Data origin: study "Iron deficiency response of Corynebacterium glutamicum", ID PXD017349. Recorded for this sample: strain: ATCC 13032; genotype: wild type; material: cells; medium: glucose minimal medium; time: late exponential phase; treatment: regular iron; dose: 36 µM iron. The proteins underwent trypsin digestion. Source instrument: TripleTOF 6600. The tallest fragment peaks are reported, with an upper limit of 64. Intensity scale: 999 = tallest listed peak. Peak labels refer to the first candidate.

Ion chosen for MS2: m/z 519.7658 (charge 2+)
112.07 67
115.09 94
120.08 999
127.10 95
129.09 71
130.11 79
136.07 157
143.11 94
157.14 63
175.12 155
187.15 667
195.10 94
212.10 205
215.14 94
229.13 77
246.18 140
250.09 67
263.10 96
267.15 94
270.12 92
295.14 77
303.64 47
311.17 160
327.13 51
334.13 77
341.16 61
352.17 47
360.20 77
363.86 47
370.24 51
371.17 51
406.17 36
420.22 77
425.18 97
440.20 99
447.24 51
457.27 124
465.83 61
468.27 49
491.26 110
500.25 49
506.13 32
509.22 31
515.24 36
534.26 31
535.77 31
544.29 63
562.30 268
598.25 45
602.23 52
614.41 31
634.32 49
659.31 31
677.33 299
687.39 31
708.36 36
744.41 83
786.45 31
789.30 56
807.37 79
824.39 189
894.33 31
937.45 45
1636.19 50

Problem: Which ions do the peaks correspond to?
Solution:
| m/z | ion |
|---|---|
| 175.12 | y(1) +R |
| 420.22 | y(4) +SSA |
| 491.26 | y(5) +A |
| 562.30 | y(6) +A |
| 677.33 | y(7) +D |
| 824.39 | y(8) +F |
| 215.14 | b(2) +TL |
| 229.13 | y(2)-NH3 |
| 544.29 | y(6)-H2O |
| 659.31 | y(7)-H2O |
| 807.37 | y(8)-NH3 |
| 187.15 | a(2) |
| 120.08 | Imm-F |

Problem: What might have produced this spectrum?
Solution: TLFDAASSAR (0.99)

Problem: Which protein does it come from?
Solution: ATPase involved in DNA replication (Cgl0312, Q8NTJ5), residues 19 to 28.